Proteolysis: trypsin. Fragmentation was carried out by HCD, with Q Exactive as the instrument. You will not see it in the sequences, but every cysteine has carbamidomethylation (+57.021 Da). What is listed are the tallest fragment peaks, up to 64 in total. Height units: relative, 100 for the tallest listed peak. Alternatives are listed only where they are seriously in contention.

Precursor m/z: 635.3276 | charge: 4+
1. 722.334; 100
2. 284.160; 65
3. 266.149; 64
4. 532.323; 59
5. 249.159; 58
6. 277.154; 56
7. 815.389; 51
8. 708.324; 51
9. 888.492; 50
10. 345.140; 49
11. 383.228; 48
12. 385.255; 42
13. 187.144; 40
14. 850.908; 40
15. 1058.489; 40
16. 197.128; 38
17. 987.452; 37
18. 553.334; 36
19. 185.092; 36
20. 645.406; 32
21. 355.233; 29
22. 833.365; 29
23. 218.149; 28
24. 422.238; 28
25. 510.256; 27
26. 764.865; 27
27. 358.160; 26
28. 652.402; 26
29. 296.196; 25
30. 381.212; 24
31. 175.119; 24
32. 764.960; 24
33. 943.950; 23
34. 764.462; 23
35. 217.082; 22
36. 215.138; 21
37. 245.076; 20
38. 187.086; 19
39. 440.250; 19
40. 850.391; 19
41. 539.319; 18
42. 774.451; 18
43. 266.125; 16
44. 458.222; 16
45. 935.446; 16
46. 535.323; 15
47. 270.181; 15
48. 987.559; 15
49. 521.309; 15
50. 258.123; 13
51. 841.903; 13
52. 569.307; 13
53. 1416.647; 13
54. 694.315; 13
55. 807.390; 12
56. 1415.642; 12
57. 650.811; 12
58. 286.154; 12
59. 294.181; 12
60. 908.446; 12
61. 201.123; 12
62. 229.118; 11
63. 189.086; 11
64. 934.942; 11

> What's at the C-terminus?
Lysine [K].

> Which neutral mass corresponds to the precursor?
That works out to 2537.281 Da: (m/z − 1.00728) × 4.

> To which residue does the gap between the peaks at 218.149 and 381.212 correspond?
Observed 163.063, residue mass 163.063, matched to tyrosine (Y).

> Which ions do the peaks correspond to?
218.149 = y2 +AK, 381.212 = y3 +Y, 510.256 = y4 +E, 722.334 = y6 +PD, 850.391 = y7 +Q, 987.452 = y8 +H, 1058.489 = y9 +A, 650.811 = y11++ +EL, 1415.642 = y12 +D, 708.324 = y12++, 764.865 = y13++ +I, 815.389 = y14++ +T, 850.908 = y15++ +A, 943.950 = y16++ +W, 270.181 = b3 +VGI, 553.334 = b6 +PSV, 652.402 = b7 +V, 201.123 = y2-NH3, 833.365 = y7-NH3, 841.903 = y15-H2O++, 934.942 = y16-H2O++, 535.323 = b6-H2O, 266.149 = internal-PSV-H2O, 284.160 = internal-PSV, 358.160 = internal-IDE, 383.228 = internal-PSVV, 569.307 = internal-PSVVW, 935.446 = y16-H2O++ isotope, 1416.647 = y12 isotope

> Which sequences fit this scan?
VGIPSVVWATIDELAHQPDEYAK (prob. 0.99)

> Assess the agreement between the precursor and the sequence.
Calculation gives m/z 635.3273, hence an error of +0.4 ppm.

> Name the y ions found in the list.
y2, y3, y4, y6, y7, y8, y9, y11, y12, y13, y14, y15 and y16.